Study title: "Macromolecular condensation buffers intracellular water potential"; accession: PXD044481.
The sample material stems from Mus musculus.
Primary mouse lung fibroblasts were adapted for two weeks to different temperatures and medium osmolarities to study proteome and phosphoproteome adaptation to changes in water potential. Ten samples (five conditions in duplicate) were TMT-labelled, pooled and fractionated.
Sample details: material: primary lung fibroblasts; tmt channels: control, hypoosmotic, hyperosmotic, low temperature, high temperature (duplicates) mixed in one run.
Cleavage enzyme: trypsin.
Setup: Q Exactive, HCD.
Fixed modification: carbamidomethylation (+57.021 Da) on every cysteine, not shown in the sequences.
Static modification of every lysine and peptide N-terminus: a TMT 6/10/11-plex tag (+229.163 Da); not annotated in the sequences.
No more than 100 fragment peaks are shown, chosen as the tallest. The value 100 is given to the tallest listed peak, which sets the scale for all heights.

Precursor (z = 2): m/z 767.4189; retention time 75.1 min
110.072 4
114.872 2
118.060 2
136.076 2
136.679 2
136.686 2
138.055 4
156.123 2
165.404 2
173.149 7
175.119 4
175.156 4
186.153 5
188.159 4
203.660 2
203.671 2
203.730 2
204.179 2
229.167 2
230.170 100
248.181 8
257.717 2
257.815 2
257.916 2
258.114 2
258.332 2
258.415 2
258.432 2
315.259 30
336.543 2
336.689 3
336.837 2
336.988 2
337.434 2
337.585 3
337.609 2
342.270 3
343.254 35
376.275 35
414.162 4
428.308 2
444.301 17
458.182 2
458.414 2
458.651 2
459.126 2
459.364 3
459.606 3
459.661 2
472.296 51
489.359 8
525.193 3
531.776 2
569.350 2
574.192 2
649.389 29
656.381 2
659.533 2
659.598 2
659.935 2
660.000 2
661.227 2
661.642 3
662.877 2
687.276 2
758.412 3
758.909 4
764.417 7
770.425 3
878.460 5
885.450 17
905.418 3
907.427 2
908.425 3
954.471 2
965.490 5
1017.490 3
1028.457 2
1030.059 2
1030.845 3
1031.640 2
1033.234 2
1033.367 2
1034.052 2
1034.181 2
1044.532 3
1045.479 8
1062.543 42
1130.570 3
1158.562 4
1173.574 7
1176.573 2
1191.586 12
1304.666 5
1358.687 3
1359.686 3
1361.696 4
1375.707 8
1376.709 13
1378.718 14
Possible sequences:
#1 IEPSNDCIK (confident)
Molecular formula: C60[13C]8H114N14[15N]2O21S
Calculated monoisotopic mass: 1532.8274 Da
Share of listed intensity explained: 69%
Protein: Nucleolar protein 8 (Nol8, Q3UHX0)
Taxon: Mus musculus
Explained peaks:
230.170,tag ion
315.259,a1
343.254,b1
376.275,y1
414.162,PSND internal
444.301,a2
472.296,b2
489.359,y2
531.776,y7^2
569.350,b3
574.192,PSNDC internal
649.389,y3
656.381,b4
687.276,PSNDCI internal
758.412,precursor-18^2
758.909,precursor-17^2
764.417,y4
770.425,b5
878.460,y5
885.450,b6
965.490,y6
1017.490,a7
1028.457,b7-17
1044.532,y7-18
1045.479,b7
1062.543,y7
1130.570,a8
1158.562,b8
1173.574,y8-18
1191.586,y8